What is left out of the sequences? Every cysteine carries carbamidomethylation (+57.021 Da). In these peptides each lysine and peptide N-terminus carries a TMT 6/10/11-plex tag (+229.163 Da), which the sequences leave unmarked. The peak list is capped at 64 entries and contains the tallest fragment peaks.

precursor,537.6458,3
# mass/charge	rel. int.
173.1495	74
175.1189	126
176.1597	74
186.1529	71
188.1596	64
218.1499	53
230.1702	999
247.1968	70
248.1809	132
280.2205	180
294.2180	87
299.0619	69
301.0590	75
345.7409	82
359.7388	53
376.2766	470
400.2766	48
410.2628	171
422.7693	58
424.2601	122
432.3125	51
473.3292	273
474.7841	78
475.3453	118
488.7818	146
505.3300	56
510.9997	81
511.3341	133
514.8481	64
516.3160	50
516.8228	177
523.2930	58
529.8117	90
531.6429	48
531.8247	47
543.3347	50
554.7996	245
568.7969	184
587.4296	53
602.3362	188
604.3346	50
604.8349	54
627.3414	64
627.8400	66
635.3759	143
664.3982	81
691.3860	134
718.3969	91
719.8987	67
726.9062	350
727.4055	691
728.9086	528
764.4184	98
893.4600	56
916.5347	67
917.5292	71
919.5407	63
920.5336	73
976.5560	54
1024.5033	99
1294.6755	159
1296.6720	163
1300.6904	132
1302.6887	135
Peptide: KMEECVK, almost certain
Chemical formula: C61[13C]12H126N13[15N]3O19S2
Theoretical neutral mass: 1609.9140 Da
Order taken from the database: none
Peak assignments:
whole tag 230.1702
b1^2+ 294.2180
b2^2+ 359.7388
y1 376.2766
b3^2+ 424.2601
y2 475.3453
b4^2+ 488.7818
p-18^3+ 531.6429
b5^2+ 568.7969
b1 587.4296
y3 635.3759
y4 764.4184
y5 893.4600
b4 976.5560
y6 1024.5033

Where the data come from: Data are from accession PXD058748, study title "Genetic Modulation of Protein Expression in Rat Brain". The sample was taken from Rattus norvegicus. Sample conditions: material: whole brain. The proteins were cleaved with trypsin. Instrument used: Orbitrap Fusion. Fragmentation used: HCD.